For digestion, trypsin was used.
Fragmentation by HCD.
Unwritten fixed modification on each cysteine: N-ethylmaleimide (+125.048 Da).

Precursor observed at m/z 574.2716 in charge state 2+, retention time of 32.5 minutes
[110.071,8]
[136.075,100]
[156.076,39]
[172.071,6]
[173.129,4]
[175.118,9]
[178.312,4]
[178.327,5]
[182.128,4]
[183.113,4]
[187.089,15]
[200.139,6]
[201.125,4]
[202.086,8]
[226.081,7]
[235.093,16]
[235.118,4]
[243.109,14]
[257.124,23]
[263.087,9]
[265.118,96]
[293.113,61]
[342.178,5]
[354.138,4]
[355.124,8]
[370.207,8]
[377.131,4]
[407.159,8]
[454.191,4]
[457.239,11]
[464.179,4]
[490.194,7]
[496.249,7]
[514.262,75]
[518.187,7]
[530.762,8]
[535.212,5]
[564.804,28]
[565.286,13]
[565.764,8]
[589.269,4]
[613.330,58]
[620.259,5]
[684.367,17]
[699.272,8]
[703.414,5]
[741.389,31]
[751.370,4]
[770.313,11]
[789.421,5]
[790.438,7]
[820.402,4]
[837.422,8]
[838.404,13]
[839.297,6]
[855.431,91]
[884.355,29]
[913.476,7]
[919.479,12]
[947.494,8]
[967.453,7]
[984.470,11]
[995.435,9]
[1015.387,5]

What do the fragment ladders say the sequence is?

Given a precursor m/z of 574.2716 and a charge of 2+, the neutral mass equals 1146.529 Da.

Starting from water plus a proton (19.018), the y series reads from the C-terminus:
y1 156.076: +137.058 = H
y2 257.124: +101.048 = T
y3 370.207: +113.083 = L/I
y4 457.239: +87.032 = S
y5 514.262: +57.023 = G
y6 613.330: +99.068 = V
y7 684.367: +71.037 = A
y8 741.389: +57.022 = G
y9 855.431: +114.042 = N
y10 984.470: +129.039 = E
Step from the final y ion to the whole peptide (MH+): 163.07 = Y

From the N-terminus, the b series, with one proton (1.007) as its origin:
b2 293.113: +292.106 = perhaps E + Y (order unknown)
b3 407.159: +114.046 = N
b4 464.179: +57.020 = G
b5 535.212: +71.033 = A

Calculated mass 1146.531 Da; matched peptide YENGAVGSLTH. Telling L from I takes more than these masses.

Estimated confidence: confident, 99%
Annotated peaks:
mz,ion
136.08,Y immonium
265.12,a2
855.43,y9
514.26,y5
293.11,b2
613.33,y6
156.08,y1
741.39,y8
257.12,y2
684.37,y7
243.11,int NGA
838.40,y9-17
984.47,y10
457.24,y4
110.07,H immonium
837.42,y9-18
407.16,b3
565.76,precursor-17^2+
370.21,y3
967.45,y10-17
496.25,y5-18
518.19,b5-17
172.07,int NG
535.21,b5
342.18,int NGAV
464.18,b4
183.11,int SL-18
173.13,int SL-28
201.13,int SL